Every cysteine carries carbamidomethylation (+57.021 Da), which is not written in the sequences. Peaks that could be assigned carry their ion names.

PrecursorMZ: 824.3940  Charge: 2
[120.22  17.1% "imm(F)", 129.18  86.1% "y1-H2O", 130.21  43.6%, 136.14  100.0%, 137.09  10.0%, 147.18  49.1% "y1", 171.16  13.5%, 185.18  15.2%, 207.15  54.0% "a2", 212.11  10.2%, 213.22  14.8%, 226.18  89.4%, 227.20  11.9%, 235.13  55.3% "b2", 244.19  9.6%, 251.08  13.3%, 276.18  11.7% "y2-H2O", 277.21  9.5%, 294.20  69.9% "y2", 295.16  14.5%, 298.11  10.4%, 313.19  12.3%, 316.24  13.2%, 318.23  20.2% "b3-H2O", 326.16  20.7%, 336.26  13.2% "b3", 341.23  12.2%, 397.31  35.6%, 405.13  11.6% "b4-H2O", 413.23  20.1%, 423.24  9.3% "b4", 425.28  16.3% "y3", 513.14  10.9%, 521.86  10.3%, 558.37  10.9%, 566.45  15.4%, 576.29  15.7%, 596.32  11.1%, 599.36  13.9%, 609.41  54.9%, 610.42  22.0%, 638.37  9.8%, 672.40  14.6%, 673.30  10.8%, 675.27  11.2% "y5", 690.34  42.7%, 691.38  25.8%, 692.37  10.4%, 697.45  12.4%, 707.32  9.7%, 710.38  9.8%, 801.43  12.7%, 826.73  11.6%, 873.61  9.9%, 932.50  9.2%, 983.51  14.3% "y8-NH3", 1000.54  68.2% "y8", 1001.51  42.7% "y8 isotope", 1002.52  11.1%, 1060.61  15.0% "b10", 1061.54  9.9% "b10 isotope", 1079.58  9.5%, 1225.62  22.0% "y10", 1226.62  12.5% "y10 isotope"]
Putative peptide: YATSPKPNNSYMFK - 0.99
Modified residues: none
Elemental formula: C75H110N18O22S
Precursor error: -1.7 ppm
Share of listed intensity explained: 42%
Bonds covered: 9 of 13
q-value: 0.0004
Protein: Family with sequence similarity 117, member B (Fam117b, F1M8D5)
Residues: 449-462
Protein's organism: Rattus norvegicus
Observed mass: 1646.773 Da
Stretches of unproven order: Y1-A2, P5-K6, P7-N9

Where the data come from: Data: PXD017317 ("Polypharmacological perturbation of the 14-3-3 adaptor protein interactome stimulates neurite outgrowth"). Source organism: Rattus norvegicus. Conditions of this sample: material: cortical neuron lysate; time: 7 days in vitro; extract: GST-14-3-3 epsilon pull-down. Enzymatic digestion was performed using trypsin. Measured on Orbitrap Fusion. Fragment tolerance: 0.5 m/z.